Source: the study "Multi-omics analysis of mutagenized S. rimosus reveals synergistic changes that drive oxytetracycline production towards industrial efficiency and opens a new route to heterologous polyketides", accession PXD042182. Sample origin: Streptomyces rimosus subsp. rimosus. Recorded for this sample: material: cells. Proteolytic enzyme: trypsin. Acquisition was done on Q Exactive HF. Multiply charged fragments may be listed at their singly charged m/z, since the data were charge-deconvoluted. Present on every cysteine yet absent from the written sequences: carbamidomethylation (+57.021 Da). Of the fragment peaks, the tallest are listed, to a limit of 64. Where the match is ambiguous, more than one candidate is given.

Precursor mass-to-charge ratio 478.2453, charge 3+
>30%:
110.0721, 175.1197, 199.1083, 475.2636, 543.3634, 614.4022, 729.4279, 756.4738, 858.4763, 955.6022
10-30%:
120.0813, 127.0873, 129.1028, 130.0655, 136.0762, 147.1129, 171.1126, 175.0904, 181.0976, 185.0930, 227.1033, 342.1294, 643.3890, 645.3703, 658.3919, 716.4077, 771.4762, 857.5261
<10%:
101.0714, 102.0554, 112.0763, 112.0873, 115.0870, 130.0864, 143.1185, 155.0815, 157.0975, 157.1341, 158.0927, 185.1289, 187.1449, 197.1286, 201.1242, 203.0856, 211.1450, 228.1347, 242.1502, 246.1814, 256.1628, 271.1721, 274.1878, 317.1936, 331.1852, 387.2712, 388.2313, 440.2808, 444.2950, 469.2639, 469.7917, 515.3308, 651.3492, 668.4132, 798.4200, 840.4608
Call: AMAGDTAVAGLSAAAR
ID confidence: fairly confident
Modifications: none
Formula: C58H101N19O21S
Theoretical neutral mass: 1431.7140 Da
Precursor mass error: +0.0 ppm
Matched intensity: 18%
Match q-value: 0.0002
Source protein: 27 kDa antigen Cfp30B (SRIMR7_36310, A0ABY3ZE21)
Protein positions: 51-66
Organism: Streptomyces rimosus
Order taken from the database: A1-M2, A3-V8, G10-L11
Peak labels: y1 (175.1197) | y3 (317.1936) | y4 (388.2313) | y5 (475.2636) | y7 (645.3703) | y8 (716.4077) | b2 (203.0856) | y1-NH3 (158.0927) | a2 (175.0904) | immonium R-NH3 (112.0873)